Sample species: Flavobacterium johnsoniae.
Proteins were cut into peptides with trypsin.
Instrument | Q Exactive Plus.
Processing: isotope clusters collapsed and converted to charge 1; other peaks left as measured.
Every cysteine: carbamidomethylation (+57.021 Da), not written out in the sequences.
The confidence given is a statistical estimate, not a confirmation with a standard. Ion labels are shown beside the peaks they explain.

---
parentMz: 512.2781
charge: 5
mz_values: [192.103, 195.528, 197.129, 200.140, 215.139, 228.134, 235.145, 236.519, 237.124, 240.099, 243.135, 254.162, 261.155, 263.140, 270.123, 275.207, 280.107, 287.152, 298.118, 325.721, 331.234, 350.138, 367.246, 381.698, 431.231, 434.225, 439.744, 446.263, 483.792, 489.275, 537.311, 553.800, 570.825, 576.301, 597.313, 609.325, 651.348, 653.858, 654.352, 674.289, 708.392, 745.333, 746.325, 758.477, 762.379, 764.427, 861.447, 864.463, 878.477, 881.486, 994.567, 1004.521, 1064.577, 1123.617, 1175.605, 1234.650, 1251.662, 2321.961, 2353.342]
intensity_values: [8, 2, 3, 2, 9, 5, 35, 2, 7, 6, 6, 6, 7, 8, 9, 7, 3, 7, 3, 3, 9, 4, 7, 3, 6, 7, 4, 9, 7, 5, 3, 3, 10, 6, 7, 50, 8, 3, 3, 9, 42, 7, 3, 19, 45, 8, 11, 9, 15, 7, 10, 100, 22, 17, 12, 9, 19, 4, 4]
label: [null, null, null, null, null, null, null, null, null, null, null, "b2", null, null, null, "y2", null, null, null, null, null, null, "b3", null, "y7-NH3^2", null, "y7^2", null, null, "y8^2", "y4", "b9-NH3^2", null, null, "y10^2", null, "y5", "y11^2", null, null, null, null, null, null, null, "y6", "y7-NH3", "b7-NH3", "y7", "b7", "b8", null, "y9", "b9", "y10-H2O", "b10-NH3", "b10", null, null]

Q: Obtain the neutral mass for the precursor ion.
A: 2556.354 Da, i.e. (m/z − 1.00728) × 5.

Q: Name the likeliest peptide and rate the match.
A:
  RPIKEEQIEQLESVNLNFDKK, very strong, 99%

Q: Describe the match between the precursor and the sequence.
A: Calculated m/z: 512.2782; error: -0.3 ppm.

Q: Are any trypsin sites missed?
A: 2 skipped, after K4 and K20.